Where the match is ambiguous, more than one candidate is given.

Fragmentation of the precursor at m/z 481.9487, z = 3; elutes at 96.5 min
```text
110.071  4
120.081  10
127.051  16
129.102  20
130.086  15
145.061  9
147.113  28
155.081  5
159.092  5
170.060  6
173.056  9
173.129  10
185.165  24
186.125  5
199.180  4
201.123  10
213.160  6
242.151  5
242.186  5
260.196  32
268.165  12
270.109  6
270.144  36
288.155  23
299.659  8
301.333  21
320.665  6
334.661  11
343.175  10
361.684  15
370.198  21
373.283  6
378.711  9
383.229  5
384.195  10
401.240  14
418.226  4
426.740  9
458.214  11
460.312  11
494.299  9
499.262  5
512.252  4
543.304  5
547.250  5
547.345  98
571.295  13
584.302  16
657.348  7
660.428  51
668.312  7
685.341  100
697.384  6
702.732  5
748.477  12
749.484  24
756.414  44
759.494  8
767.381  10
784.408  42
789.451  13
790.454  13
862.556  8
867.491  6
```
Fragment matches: 129.102 [y1-18], 130.086 [y1-17], 147.113 [y1], 159.092 [immonium W], 173.129 [int IS-28], 185.165 [int VI-28], 201.123 [int IS], 213.160 [int VI], 242.186 [y2-18], 260.196 [y2], 270.144 [int ISS-18], 288.155 [int ISS], 334.661 [b5-17(2+)], 343.175 [b5(2+)], 373.283 [y3], 384.195 [b6-17(2+)], 401.240 [int ISSL], 458.214 [b3], 460.312 [y4], 499.262 [int RDLN], 543.304 [a4], 547.345 [y5], 571.295 [b4], 657.348 [a5], 660.428 [y6], 668.312 [b5-17], 685.341 [b5], 756.414 [a6], 759.494 [y7], 767.381 [b6-17], 784.408 [b6]
Possible identities:
- WRDLNVISSLLK, confident, 99%
Formula: C66H110N18O18
Calculated monoisotopic mass: 1442.8245 Da
Precursor mass error: -0.2 ppm
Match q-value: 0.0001
Precursor neutral mass: 1442.824 Da

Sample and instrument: Sample from Mus musculus. Recorded for this sample: strain: C57BL/10J; extract: SDS lysate, MED FASP LysC and trypsin digest. The proteins underwent trypsin digestion. Spectra were acquired by HCD fragmentation; the instrument was Q Exactive HF.